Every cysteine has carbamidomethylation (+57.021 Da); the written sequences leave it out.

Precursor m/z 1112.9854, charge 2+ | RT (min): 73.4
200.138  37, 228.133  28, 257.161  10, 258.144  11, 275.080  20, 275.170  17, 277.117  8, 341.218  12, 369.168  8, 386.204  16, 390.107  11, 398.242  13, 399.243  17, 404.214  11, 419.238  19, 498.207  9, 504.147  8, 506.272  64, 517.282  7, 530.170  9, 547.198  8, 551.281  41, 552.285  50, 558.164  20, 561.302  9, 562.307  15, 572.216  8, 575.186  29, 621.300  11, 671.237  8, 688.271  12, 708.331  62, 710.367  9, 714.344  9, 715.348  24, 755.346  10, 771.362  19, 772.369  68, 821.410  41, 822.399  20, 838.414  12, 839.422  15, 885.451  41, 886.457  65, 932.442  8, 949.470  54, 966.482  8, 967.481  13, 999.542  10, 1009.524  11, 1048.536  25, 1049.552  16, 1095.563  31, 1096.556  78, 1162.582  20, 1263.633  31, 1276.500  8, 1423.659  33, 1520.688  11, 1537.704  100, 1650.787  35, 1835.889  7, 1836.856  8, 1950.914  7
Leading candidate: DLQGAM[+15.9949]DDLDADMKEAESVR
Confidence: low, 60%
Observed mass: 2223.956 Da
Ions assigned: 561.302 y5, 949.470 y8, 1276.500 b12, 257.161 y2-17, 932.442 y8-17

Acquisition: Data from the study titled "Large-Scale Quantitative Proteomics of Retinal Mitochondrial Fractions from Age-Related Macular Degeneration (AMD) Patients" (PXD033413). Sample source (organism): Homo sapiens. The sample: material: retinal pigment epithelium, organelle-enriched fraction; clinical group: early AMD (Minnesota Grading System stage 2). Protein cleavage by trypsin. Which instrument? Orbitrap Fusion Lumos.